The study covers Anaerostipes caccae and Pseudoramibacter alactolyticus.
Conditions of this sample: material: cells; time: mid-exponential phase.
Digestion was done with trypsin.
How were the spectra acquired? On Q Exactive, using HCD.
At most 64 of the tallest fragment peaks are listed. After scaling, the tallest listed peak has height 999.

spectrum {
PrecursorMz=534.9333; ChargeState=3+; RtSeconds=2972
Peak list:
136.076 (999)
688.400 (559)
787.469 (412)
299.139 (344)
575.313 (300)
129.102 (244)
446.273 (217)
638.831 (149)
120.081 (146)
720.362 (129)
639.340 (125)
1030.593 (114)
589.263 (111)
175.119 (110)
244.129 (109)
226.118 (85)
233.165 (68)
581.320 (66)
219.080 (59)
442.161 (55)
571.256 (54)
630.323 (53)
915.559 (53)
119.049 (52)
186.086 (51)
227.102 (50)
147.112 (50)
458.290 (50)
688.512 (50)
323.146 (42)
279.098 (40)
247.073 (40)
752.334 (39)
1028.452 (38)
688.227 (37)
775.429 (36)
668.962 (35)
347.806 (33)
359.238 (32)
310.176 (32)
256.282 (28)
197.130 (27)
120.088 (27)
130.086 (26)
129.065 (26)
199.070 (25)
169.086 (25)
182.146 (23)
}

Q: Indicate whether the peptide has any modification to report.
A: Negative.

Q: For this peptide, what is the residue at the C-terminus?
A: Arginine, i.e. R.

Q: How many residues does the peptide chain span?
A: Peptide length = 13 residues.

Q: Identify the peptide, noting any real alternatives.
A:
* YYDMDKVIESALR	almost certain, 99%

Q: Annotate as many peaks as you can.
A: Y immonium = 136.076, y_6 = 688.400, y_7 = 787.469, a_2 = 299.139, y_5 = 575.313, y_4 = 446.273, y_11++ = 638.831, y_12++ = 720.362, y_9 = 1030.593, y_1 = 175.119, internal DK = 244.129, y_10++ = 581.320, internal DM-CO = 219.080, b_3 = 442.161, y_11-NH3++ = 630.323, y_8 = 915.559, y_8++ = 458.290, internal YD = 279.098, internal DM = 247.073, b_5 = 688.227, y_3 = 359.238